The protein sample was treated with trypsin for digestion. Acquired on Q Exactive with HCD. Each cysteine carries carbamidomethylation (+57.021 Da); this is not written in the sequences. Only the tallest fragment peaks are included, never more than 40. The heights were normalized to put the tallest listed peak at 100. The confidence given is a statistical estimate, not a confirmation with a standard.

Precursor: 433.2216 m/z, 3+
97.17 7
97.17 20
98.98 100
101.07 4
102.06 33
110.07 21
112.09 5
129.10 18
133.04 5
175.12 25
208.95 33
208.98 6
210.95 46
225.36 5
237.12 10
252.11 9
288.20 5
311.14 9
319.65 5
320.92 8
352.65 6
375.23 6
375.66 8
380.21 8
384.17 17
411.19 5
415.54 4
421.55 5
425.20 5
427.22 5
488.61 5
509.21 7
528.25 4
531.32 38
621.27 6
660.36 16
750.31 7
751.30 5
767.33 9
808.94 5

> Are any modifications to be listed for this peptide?
No, there is none to report.

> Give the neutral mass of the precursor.
1296.643 Da, the result of (m/z minus 1.00728) times 3.

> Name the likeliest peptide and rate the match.
KNHEEEVGSLR, probability 99%

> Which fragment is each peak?
y1 = 175.12, y2 = 288.20, y3 = 375.23, y5 = 531.32, y6 = 660.36, y9^2+ = 528.25, b3 = 380.21, b5^2+ = 319.65, b6 = 767.33, b6^2+ = 384.17, b5-NH3 = 621.27, b5-NH3^2+ = 311.14, b6-NH3 = 750.31, b6-NH3^2+ = 375.66, b7-NH3^2+ = 425.20, p-H2O^3+ = 427.22, immonium E = 102.06, immonium H = 110.07, immonium R-NH3 = 112.09

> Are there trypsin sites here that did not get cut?
1, C-terminal to K1.

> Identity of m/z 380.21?
You are looking at b3 at m/z 380.21, which corresponds to the first 3 residues (KNH), charge 1+.